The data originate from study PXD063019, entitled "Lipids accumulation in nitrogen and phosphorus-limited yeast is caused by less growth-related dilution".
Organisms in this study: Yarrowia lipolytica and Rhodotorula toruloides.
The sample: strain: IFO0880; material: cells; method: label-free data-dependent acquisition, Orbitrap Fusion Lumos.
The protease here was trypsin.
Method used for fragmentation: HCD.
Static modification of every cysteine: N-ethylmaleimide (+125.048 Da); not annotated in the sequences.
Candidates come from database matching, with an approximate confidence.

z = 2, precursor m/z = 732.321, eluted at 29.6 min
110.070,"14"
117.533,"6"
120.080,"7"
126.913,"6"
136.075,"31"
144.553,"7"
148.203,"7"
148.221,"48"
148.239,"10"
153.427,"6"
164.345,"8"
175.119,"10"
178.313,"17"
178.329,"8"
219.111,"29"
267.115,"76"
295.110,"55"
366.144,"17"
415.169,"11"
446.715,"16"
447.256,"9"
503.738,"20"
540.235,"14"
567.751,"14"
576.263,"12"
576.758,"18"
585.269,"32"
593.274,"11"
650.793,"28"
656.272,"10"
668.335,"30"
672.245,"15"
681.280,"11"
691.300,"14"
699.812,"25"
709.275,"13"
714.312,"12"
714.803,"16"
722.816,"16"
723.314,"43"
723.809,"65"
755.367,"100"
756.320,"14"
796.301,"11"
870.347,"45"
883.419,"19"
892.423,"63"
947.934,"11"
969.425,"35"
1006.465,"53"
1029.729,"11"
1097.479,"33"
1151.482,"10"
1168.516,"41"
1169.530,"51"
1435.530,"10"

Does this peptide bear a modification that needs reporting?
No, none to report.

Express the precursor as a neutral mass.
Subtract 1.00728 from the m/z and multiply the result by 2: 1462.627 Da.

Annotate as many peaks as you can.
y_1 at 175.119; y_6 at 668.335; y_7 at 755.367; y_8 at 892.423; y_8++ at 446.715; y_9 at 1006.465; y_9++ at 503.738; y_10 at 1169.530; y_10++ at 585.269; y_11++ at 650.793; b_2 at 295.110; b_5 at 709.275; b_6 at 796.301; y_10-H2O++ at 576.263; y_10-NH3++ at 576.758; a_2 at 267.115; a_5 at 681.280; prec-H2O++ at 723.314; prec-NH3++ at 723.809; internal YNH at 415.169; Imm-H at 110.070; Imm-F at 120.080; Imm-Y at 136.075

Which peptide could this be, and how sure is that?
YMYNHSTSTFGR
Probability correct: 99%

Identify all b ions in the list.
b2, b5 and b6.

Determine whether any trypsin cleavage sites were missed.
None were missed.

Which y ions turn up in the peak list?
y1, y6, y7, y8, y9, y10 and y11.